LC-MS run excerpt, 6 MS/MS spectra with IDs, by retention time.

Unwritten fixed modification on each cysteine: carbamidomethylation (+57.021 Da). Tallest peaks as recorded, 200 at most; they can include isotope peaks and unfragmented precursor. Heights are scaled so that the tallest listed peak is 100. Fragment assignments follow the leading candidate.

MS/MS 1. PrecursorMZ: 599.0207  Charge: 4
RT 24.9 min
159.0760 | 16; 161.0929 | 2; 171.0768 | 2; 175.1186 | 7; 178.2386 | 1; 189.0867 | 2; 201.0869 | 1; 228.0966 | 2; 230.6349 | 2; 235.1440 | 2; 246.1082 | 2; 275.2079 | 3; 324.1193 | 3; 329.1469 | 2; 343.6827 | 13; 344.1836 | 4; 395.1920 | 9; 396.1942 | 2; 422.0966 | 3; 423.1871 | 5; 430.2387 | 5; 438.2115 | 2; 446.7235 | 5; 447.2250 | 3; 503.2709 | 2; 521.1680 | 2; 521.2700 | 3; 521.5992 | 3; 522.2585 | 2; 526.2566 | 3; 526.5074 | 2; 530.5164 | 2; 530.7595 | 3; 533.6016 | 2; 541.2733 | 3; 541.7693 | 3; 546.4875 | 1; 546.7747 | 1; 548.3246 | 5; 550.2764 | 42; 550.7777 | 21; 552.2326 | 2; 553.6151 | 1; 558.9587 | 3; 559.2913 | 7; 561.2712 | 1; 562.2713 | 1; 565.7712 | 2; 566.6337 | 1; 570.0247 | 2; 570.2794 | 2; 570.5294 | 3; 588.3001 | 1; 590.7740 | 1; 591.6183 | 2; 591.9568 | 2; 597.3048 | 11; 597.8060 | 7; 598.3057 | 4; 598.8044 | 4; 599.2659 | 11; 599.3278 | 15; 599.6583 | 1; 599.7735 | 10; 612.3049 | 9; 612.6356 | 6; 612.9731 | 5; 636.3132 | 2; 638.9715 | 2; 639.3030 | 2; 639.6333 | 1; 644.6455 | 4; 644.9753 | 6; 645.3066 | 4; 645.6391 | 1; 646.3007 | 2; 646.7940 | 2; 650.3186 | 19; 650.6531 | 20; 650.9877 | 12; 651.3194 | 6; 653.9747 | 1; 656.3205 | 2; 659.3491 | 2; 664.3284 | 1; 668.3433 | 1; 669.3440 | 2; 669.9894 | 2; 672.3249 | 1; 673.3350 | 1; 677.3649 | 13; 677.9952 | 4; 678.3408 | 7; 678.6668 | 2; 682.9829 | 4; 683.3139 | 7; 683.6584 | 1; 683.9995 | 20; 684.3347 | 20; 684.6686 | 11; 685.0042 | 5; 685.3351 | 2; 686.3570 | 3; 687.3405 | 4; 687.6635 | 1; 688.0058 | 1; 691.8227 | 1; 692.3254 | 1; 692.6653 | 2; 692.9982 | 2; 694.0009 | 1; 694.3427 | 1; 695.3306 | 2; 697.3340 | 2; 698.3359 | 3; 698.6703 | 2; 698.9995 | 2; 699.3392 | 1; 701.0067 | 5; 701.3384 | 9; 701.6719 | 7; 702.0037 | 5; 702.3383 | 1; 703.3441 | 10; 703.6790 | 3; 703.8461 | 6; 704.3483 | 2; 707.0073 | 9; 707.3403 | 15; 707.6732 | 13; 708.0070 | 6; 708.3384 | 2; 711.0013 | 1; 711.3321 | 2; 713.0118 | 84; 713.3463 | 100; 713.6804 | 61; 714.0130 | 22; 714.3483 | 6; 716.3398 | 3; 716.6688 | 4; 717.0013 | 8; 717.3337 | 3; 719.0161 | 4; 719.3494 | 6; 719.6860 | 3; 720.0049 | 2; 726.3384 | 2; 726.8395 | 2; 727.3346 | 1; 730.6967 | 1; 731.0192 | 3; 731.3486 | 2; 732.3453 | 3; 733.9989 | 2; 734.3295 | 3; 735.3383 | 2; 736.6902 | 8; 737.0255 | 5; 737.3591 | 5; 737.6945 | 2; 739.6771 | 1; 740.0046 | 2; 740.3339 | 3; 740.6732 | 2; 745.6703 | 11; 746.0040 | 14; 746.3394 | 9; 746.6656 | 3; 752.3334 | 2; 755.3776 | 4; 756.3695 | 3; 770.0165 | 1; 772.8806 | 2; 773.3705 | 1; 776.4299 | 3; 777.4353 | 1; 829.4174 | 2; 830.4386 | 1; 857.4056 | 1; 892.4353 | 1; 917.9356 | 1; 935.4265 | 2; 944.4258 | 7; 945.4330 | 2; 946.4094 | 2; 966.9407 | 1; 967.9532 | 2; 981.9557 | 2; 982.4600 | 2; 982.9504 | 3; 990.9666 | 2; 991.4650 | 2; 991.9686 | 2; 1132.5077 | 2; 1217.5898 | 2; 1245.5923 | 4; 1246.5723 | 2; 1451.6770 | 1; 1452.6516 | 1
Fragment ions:
- 175.1186: y1 +R
- 230.6349: y3^2+ +RE
- 686.3570: y5 +PE
- 343.6827: y5^2+
- 752.3334: y12^2+
- 591.6183: y14^3+ +LR
- 966.9407: y15^2+ +C
- 682.9829: y16^3+ +N
- 745.6703: y18^3+ +ST
- 159.0760: b2 +SA
- 246.1082: b3 +S
- 668.3433: y5-H2O
- 755.3776: y6-H3PO4
- 892.4353: y7-H3PO4
- 446.7235: y7-H3PO4^2+
- 546.7747: y9-H3PO4^2+
- 597.3048: y10-H3PO4^2+
- 703.3441: y12-H3PO4^2+
- 228.0966: b3-H2O
- 329.1469: b4-H2O
- 344.1836: y5^2+ iso1
- 447.2250: y7-H3PO4^2+ iso1
- 591.9568: y14^3+ iso1
- 597.8060: y10-H3PO4^2+ iso1
- 598.3057: y10-H3PO4^2+ iso2
- 598.8044: y10-H3PO4^2+ iso3
- 683.3139: y16^3+ iso1
- 703.8461: y12-H3PO4^2+ iso1
- 704.3483: y12-H3PO4^2+ iso2
- 746.0040: y18^3+ iso1
- 746.3394: y18^3+ iso2
Best match: SASTNCLRPDTSLHS(ph)PERER
Match probability: 95%

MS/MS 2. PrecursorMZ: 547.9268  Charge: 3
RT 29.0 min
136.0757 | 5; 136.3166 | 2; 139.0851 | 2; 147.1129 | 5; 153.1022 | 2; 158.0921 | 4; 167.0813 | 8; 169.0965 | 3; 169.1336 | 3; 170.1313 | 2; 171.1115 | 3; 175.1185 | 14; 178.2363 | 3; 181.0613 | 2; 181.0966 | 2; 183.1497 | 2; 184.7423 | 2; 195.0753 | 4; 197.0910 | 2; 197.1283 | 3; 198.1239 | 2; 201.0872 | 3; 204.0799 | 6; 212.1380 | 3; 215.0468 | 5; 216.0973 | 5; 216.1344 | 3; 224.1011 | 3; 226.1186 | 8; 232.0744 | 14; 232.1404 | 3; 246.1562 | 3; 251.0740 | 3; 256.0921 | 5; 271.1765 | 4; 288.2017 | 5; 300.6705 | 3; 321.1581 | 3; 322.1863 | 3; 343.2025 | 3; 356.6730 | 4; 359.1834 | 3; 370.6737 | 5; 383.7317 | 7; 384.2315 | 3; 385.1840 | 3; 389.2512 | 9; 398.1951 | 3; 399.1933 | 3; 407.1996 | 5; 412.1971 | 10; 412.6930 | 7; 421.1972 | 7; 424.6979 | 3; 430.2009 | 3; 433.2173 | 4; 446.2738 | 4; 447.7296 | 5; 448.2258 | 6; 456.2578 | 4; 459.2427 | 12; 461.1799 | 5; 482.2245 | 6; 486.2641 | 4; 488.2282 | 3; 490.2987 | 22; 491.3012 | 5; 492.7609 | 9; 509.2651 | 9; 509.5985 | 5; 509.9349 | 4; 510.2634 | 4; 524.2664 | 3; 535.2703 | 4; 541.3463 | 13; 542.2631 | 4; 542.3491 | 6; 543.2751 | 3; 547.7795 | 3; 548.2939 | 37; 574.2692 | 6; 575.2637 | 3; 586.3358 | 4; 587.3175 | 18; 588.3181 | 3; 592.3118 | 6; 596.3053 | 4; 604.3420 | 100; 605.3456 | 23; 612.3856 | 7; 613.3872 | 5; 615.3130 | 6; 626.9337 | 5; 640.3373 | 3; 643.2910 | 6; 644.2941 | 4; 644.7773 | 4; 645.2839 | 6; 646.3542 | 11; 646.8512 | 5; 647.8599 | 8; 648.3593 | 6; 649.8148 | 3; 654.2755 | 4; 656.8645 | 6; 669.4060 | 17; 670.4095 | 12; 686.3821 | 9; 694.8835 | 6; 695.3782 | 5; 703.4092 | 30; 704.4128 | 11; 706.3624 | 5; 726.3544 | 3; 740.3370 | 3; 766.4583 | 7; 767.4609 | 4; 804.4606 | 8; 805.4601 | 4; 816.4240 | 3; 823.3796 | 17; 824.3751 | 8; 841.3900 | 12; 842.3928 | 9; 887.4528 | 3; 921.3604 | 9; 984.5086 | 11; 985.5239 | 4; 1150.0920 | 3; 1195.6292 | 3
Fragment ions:
- 175.1185: y1 +R
- 288.2017: y2 +L
- 389.2512: y3 +T
- 490.2987: y4 +T
- 604.3420: y5 +N
- 703.4092: y6 +V
- 804.4606: y7 +T
- 232.0744: b2 +AC
- 459.2427: b4 +KV
- 574.2692: b5 +D
- 158.0921: y1-NH3
- 271.1765: y2-NH3
- 586.3358: y5-H2O
- 587.3175: y5-NH3
- 686.3821: y6-NH3
- 343.2025: y6-H2O^2+
- 543.2751: y10-H3PO4^2+
- 656.8645: y12-H3PO4^2+
- 643.2910: b6-H3PO4
- 740.3370: b7-H3PO4
- 370.6737: b7-H3PO4^2+
- 841.3900: b8-H3PO4
- 921.3604: b8-H2O
- 421.1972: b8-H3PO4^2+
- 461.1799: b8-H2O^2+
- 204.0799: a2
- 216.0973: internal-NT
- 491.3012: y4 iso1
- 588.3181: y5-NH3 iso1
- 605.3456: y5 iso1
- 644.2941: b6-H3PO4 iso1
- 704.4128: y6 iso1
- 805.4601: y7 iso1
- 842.3928: b8-H3PO4 iso1
Best match: ACKVDS(ph)PTVNTTLR
Match probability: 99%

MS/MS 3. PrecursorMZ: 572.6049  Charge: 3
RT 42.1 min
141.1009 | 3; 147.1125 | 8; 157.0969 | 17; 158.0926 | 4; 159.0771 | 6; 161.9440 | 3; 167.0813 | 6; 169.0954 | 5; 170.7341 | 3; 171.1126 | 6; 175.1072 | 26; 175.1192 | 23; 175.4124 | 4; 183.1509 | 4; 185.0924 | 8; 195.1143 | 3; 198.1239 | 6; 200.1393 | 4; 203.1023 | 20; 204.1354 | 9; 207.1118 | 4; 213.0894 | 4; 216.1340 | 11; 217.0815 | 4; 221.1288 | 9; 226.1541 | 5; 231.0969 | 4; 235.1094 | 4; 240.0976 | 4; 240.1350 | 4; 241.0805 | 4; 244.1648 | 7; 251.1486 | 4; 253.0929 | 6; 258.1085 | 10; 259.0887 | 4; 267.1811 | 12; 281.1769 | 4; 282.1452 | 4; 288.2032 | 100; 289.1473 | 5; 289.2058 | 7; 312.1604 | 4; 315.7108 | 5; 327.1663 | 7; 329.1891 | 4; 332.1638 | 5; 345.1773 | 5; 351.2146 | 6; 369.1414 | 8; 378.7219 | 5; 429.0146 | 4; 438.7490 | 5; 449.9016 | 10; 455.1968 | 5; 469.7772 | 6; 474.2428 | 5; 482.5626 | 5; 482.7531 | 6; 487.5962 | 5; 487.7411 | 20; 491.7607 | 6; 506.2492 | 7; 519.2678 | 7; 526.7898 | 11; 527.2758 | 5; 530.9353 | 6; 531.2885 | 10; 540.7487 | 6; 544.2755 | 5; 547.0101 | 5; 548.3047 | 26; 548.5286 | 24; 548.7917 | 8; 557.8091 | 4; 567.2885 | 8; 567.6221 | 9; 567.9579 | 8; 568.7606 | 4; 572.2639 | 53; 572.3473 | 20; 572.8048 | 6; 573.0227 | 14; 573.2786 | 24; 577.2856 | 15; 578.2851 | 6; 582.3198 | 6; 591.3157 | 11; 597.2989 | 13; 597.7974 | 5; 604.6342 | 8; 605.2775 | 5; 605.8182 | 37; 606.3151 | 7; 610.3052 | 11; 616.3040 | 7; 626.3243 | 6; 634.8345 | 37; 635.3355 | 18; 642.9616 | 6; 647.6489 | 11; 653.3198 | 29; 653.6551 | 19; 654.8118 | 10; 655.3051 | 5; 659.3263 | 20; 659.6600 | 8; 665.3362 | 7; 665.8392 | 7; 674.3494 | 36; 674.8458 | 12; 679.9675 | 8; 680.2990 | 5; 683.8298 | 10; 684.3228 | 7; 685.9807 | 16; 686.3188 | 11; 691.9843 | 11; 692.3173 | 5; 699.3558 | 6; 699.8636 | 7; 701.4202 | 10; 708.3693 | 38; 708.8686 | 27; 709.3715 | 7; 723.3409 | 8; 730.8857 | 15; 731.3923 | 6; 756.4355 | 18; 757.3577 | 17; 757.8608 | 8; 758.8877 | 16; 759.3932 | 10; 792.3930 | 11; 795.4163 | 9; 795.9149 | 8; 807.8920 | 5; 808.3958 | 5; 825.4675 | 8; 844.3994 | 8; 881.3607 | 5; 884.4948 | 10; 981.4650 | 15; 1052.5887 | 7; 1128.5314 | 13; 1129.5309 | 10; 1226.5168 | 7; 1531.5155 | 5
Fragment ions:
- 175.1192: y1 +R
- 288.2032: y2 +I
- 531.2885: y4 +QD
- 756.4355: y6 +PK
- 378.7219: y6^2+
- 683.8298: y11^2+
- 757.3577: y12^2+ +F
- 203.1023: b2 +TT
- 158.0926: y1-NH3
- 825.4675: y7-H3PO4
- 469.7772: y8-H3PO4^2+
- 1052.5887: y9-H3PO4
- 526.7898: y9-H3PO4^2+
- 591.3157: y10-H3PO4^2+
- 634.8345: y11-H3PO4^2+
- 708.3693: y12-H3PO4^2+
- 758.8877: y13-H3PO4^2+
- 185.0924: b2-H2O
- 332.1638: b3-H2O
- 544.2755: b10-H3PO4^2+
- 175.1072: a2
- 289.2058: y2 iso1
- 635.3355: y11-H3PO4^2+ iso1
- 708.8686: y12-H3PO4^2+ iso1
- 709.3715: y12-H3PO4^2+ iso2
- 757.8608: y12^2+ iso1
- 759.3932: y13-H3PO4^2+ iso1
Best match: TTFSENLS(ph)PKQDIR
Match probability: 99%

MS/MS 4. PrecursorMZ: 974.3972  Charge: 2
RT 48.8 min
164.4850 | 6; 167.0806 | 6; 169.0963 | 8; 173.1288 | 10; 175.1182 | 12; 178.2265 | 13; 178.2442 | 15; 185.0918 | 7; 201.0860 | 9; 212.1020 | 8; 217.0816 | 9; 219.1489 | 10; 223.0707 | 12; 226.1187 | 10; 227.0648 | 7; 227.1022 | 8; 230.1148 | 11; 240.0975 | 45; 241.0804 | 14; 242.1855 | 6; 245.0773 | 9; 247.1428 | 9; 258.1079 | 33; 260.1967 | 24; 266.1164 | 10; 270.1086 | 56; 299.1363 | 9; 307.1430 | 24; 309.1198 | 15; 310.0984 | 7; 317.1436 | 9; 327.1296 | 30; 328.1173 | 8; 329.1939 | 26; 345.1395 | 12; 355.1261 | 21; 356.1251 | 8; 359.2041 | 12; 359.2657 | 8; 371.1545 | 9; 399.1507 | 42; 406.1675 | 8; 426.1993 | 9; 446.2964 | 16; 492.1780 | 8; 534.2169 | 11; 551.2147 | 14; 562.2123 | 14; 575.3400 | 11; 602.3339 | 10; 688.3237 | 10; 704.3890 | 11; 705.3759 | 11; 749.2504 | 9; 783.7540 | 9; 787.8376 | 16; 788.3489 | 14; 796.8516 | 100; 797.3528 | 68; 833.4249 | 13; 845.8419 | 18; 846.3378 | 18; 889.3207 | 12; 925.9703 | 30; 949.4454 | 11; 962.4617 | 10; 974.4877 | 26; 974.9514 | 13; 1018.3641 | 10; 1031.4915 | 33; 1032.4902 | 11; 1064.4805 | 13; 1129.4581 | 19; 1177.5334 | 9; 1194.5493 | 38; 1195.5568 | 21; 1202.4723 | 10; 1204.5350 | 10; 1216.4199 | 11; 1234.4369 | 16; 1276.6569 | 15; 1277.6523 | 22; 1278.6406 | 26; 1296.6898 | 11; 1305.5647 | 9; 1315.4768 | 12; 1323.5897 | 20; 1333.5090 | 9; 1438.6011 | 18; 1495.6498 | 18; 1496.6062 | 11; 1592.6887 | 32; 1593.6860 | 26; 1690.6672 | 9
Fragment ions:
- 260.1967: y2 +LK
- 359.2657: y3 +V
- 446.2964: y4 +S
- 575.3400: y5 +E
- 704.3890: y6 +E
- 833.4249: y7 +E
- 962.4617: y8 +E
- 1129.4581: y9 +S(ph)
- 1690.6672: y14
- 845.8419: y14^2+
- 258.1079: b2 +EQ
- 242.1855: y2-H2O
- 1031.4915: y9-H3PO4
- 1194.5493: y10-H3PO4
- 1323.5897: y11-H3PO4
- 1495.6498: y13-H3PO4
- 1592.6887: y14-H3PO4
- 796.8516: y14-H3PO4^2+
- 240.0975: b2-H2O
- 241.0804: b2-NH3
- 230.1148: a2
- 270.1086: internal-PGD
- 399.1507: internal-PGDE
- 562.2123: internal-PGDEY
- 797.3528: y14-H3PO4^2+ iso1
- 846.3378: y14^2+ iso1
- 1032.4902: y9-H3PO4 iso1
- 1195.5568: y10-H3PO4 iso1
- 1593.6860: y14-H3PO4 iso1
Best match: EQPGDEYS(ph)EEEESVLK
Match probability: 99%

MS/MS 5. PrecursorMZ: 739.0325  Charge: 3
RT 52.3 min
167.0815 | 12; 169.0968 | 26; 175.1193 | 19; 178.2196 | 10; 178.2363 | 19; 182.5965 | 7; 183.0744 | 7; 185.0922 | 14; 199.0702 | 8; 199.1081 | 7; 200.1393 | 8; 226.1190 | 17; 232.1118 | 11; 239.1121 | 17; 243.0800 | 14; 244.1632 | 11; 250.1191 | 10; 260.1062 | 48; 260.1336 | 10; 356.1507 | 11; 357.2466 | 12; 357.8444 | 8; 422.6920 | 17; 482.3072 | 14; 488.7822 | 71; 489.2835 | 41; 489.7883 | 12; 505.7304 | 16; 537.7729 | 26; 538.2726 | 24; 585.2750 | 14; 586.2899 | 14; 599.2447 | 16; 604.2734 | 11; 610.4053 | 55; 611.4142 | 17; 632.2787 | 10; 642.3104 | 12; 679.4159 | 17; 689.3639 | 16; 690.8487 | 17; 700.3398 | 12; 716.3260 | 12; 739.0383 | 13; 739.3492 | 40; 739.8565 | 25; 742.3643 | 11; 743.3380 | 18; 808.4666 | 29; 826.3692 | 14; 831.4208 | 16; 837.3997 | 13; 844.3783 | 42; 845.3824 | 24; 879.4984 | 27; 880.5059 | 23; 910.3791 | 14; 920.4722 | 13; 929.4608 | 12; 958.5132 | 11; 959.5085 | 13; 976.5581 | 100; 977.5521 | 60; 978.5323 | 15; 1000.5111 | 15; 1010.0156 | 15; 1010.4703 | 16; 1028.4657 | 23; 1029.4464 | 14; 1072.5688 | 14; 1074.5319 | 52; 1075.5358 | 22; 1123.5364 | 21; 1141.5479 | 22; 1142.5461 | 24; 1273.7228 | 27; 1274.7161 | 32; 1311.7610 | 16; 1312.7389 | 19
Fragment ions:
- 357.2466: y3 +PLK
- 610.4053: y5 +PR
- 1074.5319: y9
- 537.7729: y9^2+
- 260.1062: b2 +VC
- 743.3380: b6
- 844.3783: b7 +T
- 422.6920: b7^2+
- 1028.4657: b9 +PS
- 1141.5479: b10 +L
- 679.4159: y6-H3PO4
- 808.4666: y7-H3PO4
- 879.4984: y8-H3PO4
- 976.5581: y9-H3PO4
- 488.7822: y9-H3PO4^2+
- 1273.7228: y12-H3PO4
- 826.3692: b7-H2O
- 505.7304: b9-H2O^2+
- 1123.5364: b10-H2O
- 929.4608: b17-H3PO4^2+
- 232.1118: a2
- 167.0815: internal-PS-H2O
- 169.0968: internal-PA
- 185.0922: internal-PS
- 199.1081: internal-TP
- 239.1121: internal-HT
- 489.2835: y9-H3PO4^2+ iso1
- 489.7883: y9-H3PO4^2+ iso2
- 538.2726: y9^2+ iso1
- 611.4142: y5 iso1
- 845.3824: b7 iso1
- 880.5059: y8-H3PO4 iso1
- 1075.5358: y9 iso1
- 1142.5461: b10 iso1
- 1274.7161: y12-H3PO4 iso1
Best match: VCFAQHTPSLPAES(ph)PRPLK
Match probability: 99%

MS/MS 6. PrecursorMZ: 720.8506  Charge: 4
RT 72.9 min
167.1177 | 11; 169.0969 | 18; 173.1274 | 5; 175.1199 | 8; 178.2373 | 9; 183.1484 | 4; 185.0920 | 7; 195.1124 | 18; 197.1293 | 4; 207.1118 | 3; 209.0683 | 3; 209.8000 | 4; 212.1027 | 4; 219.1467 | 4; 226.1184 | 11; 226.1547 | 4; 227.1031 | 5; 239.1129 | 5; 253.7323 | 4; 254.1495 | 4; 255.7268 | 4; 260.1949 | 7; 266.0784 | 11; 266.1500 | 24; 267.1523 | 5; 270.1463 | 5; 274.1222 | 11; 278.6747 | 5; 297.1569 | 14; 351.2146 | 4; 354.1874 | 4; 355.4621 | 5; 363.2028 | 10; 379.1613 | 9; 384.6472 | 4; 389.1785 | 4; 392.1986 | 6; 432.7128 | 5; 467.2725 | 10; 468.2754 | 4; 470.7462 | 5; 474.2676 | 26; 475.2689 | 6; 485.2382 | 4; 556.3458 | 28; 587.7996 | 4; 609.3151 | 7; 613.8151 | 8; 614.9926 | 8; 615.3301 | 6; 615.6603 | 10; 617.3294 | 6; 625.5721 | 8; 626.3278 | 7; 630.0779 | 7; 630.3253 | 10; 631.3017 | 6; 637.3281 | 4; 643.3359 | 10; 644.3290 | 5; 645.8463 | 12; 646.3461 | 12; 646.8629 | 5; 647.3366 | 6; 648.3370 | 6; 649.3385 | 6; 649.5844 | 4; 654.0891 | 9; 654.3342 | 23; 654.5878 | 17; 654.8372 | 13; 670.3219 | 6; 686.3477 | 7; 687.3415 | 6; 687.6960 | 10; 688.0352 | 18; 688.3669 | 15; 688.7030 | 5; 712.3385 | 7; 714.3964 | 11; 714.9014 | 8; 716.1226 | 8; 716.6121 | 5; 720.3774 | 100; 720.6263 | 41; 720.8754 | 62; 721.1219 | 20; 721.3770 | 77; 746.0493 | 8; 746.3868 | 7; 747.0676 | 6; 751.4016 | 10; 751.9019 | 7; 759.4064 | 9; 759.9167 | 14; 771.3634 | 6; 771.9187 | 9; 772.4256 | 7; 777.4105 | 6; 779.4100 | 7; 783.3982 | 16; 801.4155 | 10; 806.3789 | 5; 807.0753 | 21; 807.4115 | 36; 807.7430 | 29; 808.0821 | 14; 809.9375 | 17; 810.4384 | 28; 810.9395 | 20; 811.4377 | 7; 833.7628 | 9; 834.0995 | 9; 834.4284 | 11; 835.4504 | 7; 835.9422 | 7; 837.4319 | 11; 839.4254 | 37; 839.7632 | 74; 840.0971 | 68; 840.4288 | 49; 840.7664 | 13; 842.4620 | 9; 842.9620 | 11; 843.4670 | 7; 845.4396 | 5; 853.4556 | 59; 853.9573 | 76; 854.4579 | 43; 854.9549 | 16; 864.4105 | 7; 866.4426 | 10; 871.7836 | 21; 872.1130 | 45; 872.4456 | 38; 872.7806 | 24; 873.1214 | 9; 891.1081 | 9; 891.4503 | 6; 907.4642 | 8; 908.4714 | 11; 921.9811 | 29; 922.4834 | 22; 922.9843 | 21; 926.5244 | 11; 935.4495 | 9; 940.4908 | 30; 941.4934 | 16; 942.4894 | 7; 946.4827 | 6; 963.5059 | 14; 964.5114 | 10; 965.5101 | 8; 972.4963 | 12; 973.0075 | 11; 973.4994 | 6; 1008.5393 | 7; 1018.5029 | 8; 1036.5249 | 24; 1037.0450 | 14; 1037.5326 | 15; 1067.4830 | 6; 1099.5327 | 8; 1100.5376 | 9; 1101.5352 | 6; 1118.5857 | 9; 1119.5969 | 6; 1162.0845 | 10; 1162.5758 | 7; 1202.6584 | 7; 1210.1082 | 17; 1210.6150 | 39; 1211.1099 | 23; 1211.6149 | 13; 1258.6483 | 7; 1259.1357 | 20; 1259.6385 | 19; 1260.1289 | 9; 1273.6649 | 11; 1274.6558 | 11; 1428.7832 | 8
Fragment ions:
- 260.1949: y2 +LK
- 556.3458: y5 +PAQ
- 278.6747: y5^2+
- 926.5244: y8 +EQL
- 1202.6584: y10 +YL
- 714.3964: y12^2+ +PQ
- 274.1222: b2 +LC
- 714.9014: y12^2+ iso1
Best match: LCY(ph)NSNHENLKPQYLEQLPAQLK
Match probability: 85%
Other contenders: none of these 15%

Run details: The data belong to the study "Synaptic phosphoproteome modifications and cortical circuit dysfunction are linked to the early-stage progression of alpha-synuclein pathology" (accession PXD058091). Species of origin: Mus musculus. Mice were injected in the cortex or striatum with mouse alpha-synuclein preformed fibrils (PFFs) or monomeric alpha-synuclein as control to model early synucleinopathy. Phosphoproteomics of sensorimotor cortex homogenates 3 months post-injection compares PFF- versus monomer-injected animals for each injection site. Recorded for this sample: strain: C57; material: sensorimotor cortex homogenate; treatment: alpha-synuclein preformed fibrils; time: 3 months post-injection; extract: phosphopeptide enrichment (PolyMAC). Protease used: trypsin. Instrument: Orbitrap Fusion Lumos (fragmentation by HCD).